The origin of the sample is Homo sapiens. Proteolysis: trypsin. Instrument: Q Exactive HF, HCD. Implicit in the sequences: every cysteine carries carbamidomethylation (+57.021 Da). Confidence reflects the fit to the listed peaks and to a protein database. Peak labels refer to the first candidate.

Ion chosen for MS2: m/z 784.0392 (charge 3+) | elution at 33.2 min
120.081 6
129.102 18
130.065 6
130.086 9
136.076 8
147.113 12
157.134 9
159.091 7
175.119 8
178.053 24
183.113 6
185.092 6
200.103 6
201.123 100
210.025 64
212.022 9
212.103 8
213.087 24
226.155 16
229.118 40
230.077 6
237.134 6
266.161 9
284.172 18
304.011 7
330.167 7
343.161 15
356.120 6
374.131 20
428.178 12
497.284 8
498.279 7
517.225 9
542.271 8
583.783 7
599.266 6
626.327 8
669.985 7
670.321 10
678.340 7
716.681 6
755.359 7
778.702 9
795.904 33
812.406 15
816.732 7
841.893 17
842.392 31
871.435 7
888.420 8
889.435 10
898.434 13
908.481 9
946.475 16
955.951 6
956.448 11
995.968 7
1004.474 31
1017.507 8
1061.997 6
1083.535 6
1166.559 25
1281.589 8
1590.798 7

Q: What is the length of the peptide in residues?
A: Peptide length = 20 residues.

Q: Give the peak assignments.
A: 147.11 y1, 284.17 y2, 497.28 y4, 626.33 y5, 812.41 y6, 1166.56 y9, 583.78 y9²⁺, 841.89 y14²⁺, 898.43 y15²⁺, 955.95 y16²⁺, 1004.47 y17²⁺, 669.99 y17³⁺, 229.12 b2, 343.16 b3, 1281.59 b12, 129.10 y1-H2O, 130.09 y1-NH3, 266.16 y2-H2O, 889.44 y15-H2O²⁺, 995.97 y17-NH3²⁺, 201.12 a2, 185.09 internal PD-CO, 212.10 internal NP, 213.09 internal PD, 237.13 internal VH, 599.27 internal PDIGTD, 159.09 imm(W), 670.32 y17³⁺+i, 842.39 y14²⁺+i, 956.45 y16²⁺+i

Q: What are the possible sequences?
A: DLNPDIGTDKDPEQWENVHK
Confidence in the match: 99%
Other possibilities: none close